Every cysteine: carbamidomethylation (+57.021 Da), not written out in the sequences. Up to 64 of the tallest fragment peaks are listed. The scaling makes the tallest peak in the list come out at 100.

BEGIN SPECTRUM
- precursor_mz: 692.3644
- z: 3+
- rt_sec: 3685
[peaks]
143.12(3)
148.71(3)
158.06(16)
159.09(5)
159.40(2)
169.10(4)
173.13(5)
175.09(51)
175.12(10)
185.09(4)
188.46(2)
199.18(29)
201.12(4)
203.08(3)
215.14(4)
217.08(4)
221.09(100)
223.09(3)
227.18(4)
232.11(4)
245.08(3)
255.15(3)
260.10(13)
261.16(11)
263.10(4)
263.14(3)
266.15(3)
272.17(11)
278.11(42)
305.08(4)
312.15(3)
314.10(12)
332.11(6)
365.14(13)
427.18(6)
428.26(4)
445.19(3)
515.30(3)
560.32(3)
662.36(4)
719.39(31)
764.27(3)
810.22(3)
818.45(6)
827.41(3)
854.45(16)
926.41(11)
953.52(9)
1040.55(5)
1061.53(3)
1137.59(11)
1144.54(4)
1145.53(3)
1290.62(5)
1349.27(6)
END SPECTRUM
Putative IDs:
1. AHASTLDTEFALVGFSGVPR (prob. 90%)
Modified residues: none
Chemical formula: C93H143N25O29
Calculated monoisotopic mass: 2074.0484 Da
Mass error: +11.1 ppm
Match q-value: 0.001
Source protein: Uncharacterized protein (SMACR_05372, A0A8S8ZPP8)
Protein positions: 109-128
Species: Sordaria macrospora
Assignments:
* 175.12 = y1
* 272.17 = y2
* 428.26 = y4
* 515.30 = y5
* 662.36 = y6
* 719.39 = y7
* 818.45 = y8
* 1144.54 = b11
* 255.15 = y2-NH3
* 175.09 = b4-H2O^2

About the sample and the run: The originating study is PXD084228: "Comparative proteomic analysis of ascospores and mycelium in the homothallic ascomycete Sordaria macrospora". Sample from Sordaria macrospora. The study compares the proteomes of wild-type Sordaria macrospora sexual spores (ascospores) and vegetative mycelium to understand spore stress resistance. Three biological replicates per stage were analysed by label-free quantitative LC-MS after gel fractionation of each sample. The sample: genotype: wild type; medium: SWG medium. Enzyme: trypsin. Fragmentation: HCD; instrument: Q Exactive HF.